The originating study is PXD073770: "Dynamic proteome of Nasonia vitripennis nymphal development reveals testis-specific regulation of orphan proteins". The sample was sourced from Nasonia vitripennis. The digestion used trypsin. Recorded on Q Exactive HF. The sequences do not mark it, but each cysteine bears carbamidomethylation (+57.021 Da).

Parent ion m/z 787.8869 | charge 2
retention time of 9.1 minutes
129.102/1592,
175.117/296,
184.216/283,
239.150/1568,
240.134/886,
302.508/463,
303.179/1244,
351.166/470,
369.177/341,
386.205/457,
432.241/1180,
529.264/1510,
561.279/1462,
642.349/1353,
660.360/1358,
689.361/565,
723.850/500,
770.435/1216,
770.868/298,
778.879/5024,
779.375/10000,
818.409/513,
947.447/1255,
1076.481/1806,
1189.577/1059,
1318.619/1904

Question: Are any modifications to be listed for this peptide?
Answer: No, there is none to report.

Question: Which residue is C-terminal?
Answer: It is arginine (R).

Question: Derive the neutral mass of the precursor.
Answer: 1573.759 Da, where the mass equals 2 times (m/z − 1.00728).

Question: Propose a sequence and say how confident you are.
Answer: QKEIEEEKEEQR
Certainty: near certain

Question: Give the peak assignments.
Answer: 175.117: y1; 239.150: b2-H2O; 240.134: b2-NH3; 303.179: y2; 369.177: b3-NH3; 386.205: b3; 689.361: y5; 778.879: precursor-H2O++; 779.375: precursor-NH3++; 818.409: y6; 947.447: y7; 1076.481: y8; 1189.577: y9; 1318.619: y10

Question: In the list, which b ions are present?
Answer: b3.

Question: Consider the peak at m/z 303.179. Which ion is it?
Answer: Peak m/z 303.179 -> y2: the last 2 residues (QR), charge 1+.